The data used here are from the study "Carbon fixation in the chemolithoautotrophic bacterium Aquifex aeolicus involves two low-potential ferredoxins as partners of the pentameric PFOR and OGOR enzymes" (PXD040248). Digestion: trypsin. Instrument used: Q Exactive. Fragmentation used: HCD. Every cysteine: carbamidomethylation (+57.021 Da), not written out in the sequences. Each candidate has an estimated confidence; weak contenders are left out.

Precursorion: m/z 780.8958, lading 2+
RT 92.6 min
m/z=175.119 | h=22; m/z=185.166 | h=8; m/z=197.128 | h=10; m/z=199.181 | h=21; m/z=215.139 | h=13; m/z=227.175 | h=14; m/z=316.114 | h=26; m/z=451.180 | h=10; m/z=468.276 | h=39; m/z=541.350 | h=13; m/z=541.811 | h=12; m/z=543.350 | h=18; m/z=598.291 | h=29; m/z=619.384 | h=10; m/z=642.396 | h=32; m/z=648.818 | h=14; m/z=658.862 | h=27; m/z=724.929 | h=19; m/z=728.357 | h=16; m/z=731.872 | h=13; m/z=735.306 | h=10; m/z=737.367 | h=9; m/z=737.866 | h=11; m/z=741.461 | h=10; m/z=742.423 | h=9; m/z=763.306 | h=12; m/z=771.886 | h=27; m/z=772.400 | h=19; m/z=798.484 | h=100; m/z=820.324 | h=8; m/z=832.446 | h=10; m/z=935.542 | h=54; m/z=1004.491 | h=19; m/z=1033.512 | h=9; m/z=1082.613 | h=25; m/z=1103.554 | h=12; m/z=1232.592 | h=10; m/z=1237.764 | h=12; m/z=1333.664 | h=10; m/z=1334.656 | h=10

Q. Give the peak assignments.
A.
- 175.119: y1 +R
- 541.350: y5
- 642.396: y6 +T
- 741.461: y7 +V
- 798.484: y8 +G
- 935.542: y9 +H
- 468.276: y9++
- 1082.613: y10 +F
- 541.811: y10++
- 658.862: y12++ +AY
- 316.114: b3 +EDA
- 763.306: b6 +YFH
- 820.324: b7 +G
- 771.886: precursor-H2O++
- 197.128: internal PV

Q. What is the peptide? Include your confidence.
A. EDAYFHGVTGPVIR
Match probability: 99%